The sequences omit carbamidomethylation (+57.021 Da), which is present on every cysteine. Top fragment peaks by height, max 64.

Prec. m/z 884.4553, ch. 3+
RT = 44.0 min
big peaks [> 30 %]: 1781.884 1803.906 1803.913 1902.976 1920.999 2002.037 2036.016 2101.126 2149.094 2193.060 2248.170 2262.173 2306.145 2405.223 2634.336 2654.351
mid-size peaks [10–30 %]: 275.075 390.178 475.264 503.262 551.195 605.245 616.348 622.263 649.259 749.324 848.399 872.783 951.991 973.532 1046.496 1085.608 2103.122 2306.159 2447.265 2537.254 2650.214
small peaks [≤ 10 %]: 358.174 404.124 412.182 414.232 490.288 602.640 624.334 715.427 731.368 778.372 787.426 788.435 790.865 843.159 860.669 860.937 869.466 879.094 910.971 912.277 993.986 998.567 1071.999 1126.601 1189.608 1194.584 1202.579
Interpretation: FGGQILDTVDIENYISVPKTEGQK
Chance of being right: 90%
Modifications: none; Formula: C118H187N29O40; Calculated monoisotopic mass: 2650.3490 Da; Precursor error: -1.9 ppm; Intensity explained: 32%; Protein match: Alkyl hydroperoxide reductase subunit F (ahpF, P35340); Location: 245-268; Measured neutral mass: 2650.344 Da; Order taken from the database: F1-G2, G3-Q4, T8-V9, I11-I15, S16-V17, P18-K24
Peak identities:
ion	m/z
b4	390.178
a5	475.264
b5	503.262
b6	616.348
b7	731.368
y7	787.426
y15^2	860.937
y8-NH3	869.466
y17-H2O^2	951.991
y9	973.532
b10	1046.496
y17-H2O	1902.976
y17	1920.999
y18	2036.016
y19	2149.094
y20	2262.173
y22	2447.265

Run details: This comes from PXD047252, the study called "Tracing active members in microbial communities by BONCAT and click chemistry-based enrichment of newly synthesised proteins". Species in the dataset: Saccharomyces cerevisiae and Escherichia coli str. K-12 substr. W3110. The study develops a workflow to enrich newly synthesised proteins labelled by BONCAT (azidohomoalanine) using click chemistry and streptavidin affinity capture for metaproteomics. It was tested on a mixture of AHA-labelled E. coli shifted from glucose to lactose and unlabelled yeast. It was then applied to a laboratory biogas reactor community shifted from glucose to ethanol. Recorded for this sample: extract: newly synthesised protein eluate (amino acid-blocked streptavidin beads). Peptides were produced with trypsin as the protease. The data come from Bruker Daltonics timsTOF series.